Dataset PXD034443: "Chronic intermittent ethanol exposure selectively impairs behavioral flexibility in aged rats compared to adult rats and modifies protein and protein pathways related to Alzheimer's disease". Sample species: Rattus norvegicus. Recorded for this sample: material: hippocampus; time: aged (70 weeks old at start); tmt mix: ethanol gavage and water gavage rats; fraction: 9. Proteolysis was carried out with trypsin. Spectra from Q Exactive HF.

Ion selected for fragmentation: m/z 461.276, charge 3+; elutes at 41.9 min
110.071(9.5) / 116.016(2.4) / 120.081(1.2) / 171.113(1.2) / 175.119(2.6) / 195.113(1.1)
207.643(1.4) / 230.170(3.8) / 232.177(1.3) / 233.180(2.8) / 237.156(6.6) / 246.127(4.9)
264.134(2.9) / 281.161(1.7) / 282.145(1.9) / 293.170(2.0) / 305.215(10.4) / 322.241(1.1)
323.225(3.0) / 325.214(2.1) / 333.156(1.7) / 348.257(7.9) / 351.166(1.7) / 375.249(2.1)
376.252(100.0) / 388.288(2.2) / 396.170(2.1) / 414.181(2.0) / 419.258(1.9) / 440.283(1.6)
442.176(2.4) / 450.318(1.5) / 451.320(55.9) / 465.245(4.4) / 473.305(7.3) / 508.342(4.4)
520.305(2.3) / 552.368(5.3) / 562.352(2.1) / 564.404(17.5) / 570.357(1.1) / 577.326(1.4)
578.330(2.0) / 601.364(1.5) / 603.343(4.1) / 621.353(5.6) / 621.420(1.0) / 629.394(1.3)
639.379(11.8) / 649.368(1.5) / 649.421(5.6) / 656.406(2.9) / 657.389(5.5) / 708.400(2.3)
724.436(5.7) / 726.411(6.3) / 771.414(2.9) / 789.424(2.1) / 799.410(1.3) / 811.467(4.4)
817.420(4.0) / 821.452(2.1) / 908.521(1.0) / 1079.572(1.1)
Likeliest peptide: [TMTpro]-APQC[Carbamidomethyl]LGK[TMTpro], probability 85%
Elemental formula: C48[13C]14H106N12[15N]4O16S | Monoisotopic mass: 1380.8045 Da | Source protein: Heterogeneous nuclear ribonucleoprotein U (Hnrnpu, Q6IMY8) | Position in protein: 533-539 | Taxon: Rattus norvegicus | Observed mass: 1380.806 Da | Stretches of unproven order: none
What each peak is:
110.071(9.5) [none] / 116.016(2.4) [none] / 120.081(1.2) [none] / 171.113(1.2) [LG internal] / 175.119(2.6) [none] / 195.113(1.1) [none]
207.643(1.4) [none] / 230.170(3.8) [none] / 232.177(1.3) [none] / 233.180(2.8) [none] / 237.156(6.6) [none] / 246.127(4.9) [none]
264.134(2.9) [none] / 281.161(1.7) [none] / 282.145(1.9) [none] / 293.170(2.0) [none] / 305.215(10.4) [cleaved tag] / 322.241(1.1) [none]
323.225(3.0) [none] / 325.214(2.1) [none] / 333.156(1.7) [none] / 348.257(7.9) [a1] / 351.166(1.7) [none] / 375.249(2.1) [none]
376.252(100.0) [b1] / 388.288(2.2) [none] / 396.170(2.1) [none] / 414.181(2.0) [none] / 419.258(1.9) [none] / 440.283(1.6) [none]
442.176(2.4) [none] / 450.318(1.5) [none] / 451.320(55.9) [y1] / 465.245(4.4) [none] / 473.305(7.3) [b2] / 508.342(4.4) [y2]
520.305(2.3) [none] / 552.368(5.3) [none] / 562.352(2.1) [none] / 564.404(17.5) [none] / 570.357(1.1) [none] / 577.326(1.4) [none]
578.330(2.0) [none] / 601.364(1.5) [b3] / 603.343(4.1) [none] / 621.353(5.6) [none] / 621.420(1.0) [y3] / 629.394(1.3) [none]
639.379(11.8) [none] / 649.368(1.5) [none] / 649.421(5.6) [none] / 656.406(2.9) [none] / 657.389(5.5) [none] / 708.400(2.3) [none]
724.436(5.7) [none] / 726.411(6.3) [none] / 771.414(2.9) [none] / 789.424(2.1) [none] / 799.410(1.3) [none] / 811.467(4.4) [none]
817.420(4.0) [none] / 821.452(2.1) [none] / 908.521(1.0) [none] / 1079.572(1.1) [none]
Apparently also in the isolation window: [TMTpro]-APPSC[Carbamidomethyl]IK[TMTpro] (3+), giving 564.404 is y2, 570.357 is b3, 657.389 is b4, 724.436 is y3, 811.467 is y4, 817.420 is b5, 908.521 is y5